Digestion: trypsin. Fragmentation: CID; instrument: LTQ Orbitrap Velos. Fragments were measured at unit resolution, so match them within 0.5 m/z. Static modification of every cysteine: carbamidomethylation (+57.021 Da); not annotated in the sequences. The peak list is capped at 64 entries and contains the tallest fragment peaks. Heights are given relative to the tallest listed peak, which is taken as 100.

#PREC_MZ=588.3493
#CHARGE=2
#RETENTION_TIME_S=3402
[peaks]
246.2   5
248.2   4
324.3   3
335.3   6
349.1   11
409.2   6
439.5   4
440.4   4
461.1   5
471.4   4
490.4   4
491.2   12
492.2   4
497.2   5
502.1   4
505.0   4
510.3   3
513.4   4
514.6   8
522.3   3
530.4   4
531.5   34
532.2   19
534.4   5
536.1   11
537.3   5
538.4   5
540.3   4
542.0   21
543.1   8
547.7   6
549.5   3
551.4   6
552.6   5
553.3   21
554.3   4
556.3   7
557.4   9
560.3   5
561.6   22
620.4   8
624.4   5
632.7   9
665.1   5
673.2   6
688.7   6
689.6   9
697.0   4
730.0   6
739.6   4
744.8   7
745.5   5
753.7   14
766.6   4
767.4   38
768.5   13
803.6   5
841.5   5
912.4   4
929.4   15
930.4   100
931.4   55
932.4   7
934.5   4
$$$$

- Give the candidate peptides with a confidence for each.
  IK[Label:2H(4)]YFEGVSPK[Label:2H(4)] (prob. 99%)

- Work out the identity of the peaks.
  y2 = 248.2, y3 = 335.3, b3 = 409.2, y5 = 491.2, y5 isotope = 492.2, y9++ = 532.2, b4 = 556.3, y6 = 620.4, y7 = 767.4, y7 isotope = 768.5, b7 = 841.5, y8-H2O = 912.4, y8 = 930.4, y8 isotope = 931.4

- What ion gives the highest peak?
  Peak at m/z 930.4, assigned y8: the last 8 residues (YFEGVSPK), charge 1+.

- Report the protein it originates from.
  DNA-dependent protein kinase catalytic subunit (PRKDC, P78527), residues 680 to 689.